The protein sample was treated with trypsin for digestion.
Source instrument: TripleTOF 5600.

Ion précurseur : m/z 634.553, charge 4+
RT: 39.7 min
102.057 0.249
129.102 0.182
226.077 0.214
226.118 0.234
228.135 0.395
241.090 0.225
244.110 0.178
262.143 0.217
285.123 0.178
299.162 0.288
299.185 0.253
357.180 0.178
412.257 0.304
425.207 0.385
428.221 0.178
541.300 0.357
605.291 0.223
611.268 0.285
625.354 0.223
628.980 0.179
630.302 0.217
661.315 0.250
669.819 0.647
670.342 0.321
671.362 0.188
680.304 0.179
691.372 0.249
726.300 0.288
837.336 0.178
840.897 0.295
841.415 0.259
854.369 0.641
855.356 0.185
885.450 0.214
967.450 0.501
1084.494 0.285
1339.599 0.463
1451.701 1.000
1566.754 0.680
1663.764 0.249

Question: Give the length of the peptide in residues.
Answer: It contains 21 residues.

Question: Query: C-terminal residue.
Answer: Lysine, symbol K.

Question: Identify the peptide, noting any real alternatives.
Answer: VQALEEANNDLENKIQDWYDK
Confidence in the match: 99%
Alternatives: none in contention

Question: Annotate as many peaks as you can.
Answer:
129.102 y1-H2O
228.135 b2
262.143 y2
357.180 int(LEN)
412.257 b4
425.207 y3
541.300 b5
605.291 y9(2+)
630.302 precursor-NH3(4+)
661.315 y10-NH3(2+)
669.819 y10(2+)
670.342 b6
726.300 y5
837.336 y6-NH3
840.897 y13(2+)
841.415 b15(2+)
854.369 y6
967.450 y7
1084.494 b10
1451.701 y11
1566.754 y12
1663.764 y13-NH3

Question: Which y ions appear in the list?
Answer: y2, y3, y5, y6, y7, y9, y10, y11, y12 and y13.

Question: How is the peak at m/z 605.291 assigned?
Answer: For m/z 605.291, the assignment is y9(2+): the last 9 residues (NKIQDWYDK), charge 2+.

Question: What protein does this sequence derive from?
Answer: Keratin, type I cytoskeletal 9 (KRT9, P35527, Homo sapiens), residues 171 to 191.

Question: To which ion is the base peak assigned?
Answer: At m/z 1451.701: y11, corresponding to the last 11 residues (LENKIQDWYDK), charge 1+.